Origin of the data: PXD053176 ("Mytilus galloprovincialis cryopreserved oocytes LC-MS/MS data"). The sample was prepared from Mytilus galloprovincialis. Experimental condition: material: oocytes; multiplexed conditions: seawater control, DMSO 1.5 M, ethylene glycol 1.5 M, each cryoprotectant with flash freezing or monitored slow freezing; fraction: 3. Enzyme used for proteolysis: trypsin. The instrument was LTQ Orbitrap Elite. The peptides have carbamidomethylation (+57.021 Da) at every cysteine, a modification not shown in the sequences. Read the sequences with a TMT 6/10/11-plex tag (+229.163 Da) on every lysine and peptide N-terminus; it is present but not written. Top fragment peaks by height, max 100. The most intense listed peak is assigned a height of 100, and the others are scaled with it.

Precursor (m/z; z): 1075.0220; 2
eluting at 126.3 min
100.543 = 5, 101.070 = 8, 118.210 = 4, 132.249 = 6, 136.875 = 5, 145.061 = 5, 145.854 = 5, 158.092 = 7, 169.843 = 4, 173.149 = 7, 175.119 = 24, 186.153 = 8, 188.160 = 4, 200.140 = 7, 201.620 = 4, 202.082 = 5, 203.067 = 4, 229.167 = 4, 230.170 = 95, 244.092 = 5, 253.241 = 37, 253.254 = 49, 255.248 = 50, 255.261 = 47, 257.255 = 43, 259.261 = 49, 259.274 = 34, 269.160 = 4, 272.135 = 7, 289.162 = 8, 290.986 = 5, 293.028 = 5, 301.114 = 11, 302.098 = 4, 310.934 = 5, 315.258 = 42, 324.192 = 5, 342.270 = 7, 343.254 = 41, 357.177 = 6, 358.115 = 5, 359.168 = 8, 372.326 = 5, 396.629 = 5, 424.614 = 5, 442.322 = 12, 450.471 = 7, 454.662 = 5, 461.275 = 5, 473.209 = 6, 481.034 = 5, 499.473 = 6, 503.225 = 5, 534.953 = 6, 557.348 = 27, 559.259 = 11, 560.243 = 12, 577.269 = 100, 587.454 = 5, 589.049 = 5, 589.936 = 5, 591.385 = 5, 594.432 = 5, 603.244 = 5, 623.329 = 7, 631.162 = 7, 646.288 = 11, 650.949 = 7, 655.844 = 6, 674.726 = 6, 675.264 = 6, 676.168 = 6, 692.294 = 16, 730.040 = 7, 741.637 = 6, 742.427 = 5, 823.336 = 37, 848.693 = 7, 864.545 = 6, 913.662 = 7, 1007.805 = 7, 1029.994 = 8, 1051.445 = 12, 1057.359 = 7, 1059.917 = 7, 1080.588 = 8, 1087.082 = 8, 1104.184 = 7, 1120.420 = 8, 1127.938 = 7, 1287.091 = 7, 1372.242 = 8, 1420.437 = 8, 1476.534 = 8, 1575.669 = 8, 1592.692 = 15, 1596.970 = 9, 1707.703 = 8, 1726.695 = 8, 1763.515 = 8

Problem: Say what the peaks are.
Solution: [(175.119, "y1+ +R"), (289.162, "y2+ +N"), (577.269, "y5+ +SNS"), (692.294, "y6+ +N[Deamidated]"), (823.336, "y7+ +M"), (1051.445, "y9+ +ID"), (1592.692, "y14+"), (343.254, "b1+ +I"), (442.322, "b2+ +V"), (557.348, "b3+ +N[Deamidated]"), (742.427, "b5+ +GQ"), (158.092, "y1-NH3+"), (272.135, "y2-NH3+"), (359.168, "y3-NH3+"), (473.209, "y4-NH3+"), (559.259, "y5-H2O+"), (560.243, "y5-NH3+"), (675.264, "y6-NH3+"), (1575.669, "y14-NH3+"), (1080.588, "b8-H2O+"), (315.258, "a1+"), (301.114, "internal N[Deamidated]GQ"), (357.177, "internal LQD"), (101.070, "imm(Q)"), (230.170, "tag ion")]

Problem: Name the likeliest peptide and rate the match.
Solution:
- IVN[Deamidated]GQLQDIDMN[Deamidated]SNSNR (confidence 0.99)

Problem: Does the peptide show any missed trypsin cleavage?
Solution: No, none.

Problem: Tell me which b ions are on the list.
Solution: b1, b2, b3 and b5.

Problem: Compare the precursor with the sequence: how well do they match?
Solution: Using the theoretical m/z of 1075.0233, one obtains an error of -1.2 ppm.

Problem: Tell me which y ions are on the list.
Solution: y1, y2, y5, y6, y7, y9 and y14.